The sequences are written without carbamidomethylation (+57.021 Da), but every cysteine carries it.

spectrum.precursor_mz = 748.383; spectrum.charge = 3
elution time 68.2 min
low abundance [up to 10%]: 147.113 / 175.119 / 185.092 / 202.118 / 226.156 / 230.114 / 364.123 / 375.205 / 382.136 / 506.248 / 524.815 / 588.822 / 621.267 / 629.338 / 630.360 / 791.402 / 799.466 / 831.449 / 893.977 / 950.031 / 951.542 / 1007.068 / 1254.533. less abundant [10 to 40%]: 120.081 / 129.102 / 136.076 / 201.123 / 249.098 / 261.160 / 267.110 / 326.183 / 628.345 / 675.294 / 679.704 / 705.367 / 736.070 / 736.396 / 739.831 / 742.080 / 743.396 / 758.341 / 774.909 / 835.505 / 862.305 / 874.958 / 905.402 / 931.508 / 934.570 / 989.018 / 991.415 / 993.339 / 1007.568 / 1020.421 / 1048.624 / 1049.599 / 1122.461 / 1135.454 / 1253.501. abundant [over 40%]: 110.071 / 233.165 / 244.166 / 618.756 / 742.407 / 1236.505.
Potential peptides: {"EHDLSISSDSTHVTLYGLLR": 0.90}
Monoisotopic mass: 2242.1230 Da | Source protein: Oxysterol-binding protein-related protein 8 (Osbpl8, B9EJ86)
Fragment annotation: 110.071: immonium H, 136.076: immonium Y, 175.119: y1, 249.098: b2-H2O, 267.110: b2, 364.123: b3-H2O, 382.136: b3, 630.360: y11++, 705.367: y19+++, 774.909: y14++, 831.449: y15++, 835.505: y7, 874.958: y16++, 931.508: y17++, 934.570: y8, 989.018: y18++

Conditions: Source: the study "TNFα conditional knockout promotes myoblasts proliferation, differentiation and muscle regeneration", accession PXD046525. The analysed material came from Mus musculus. Sample details: material: primary myoblasts; genotype: floxed control (Tnf flox); time: 2 days differentiation; extract: cytoplasmic protein fraction. Proteins were subjected to digestion with trypsin. Spectra from Orbitrap Exploris 480, fragmentation method HCD.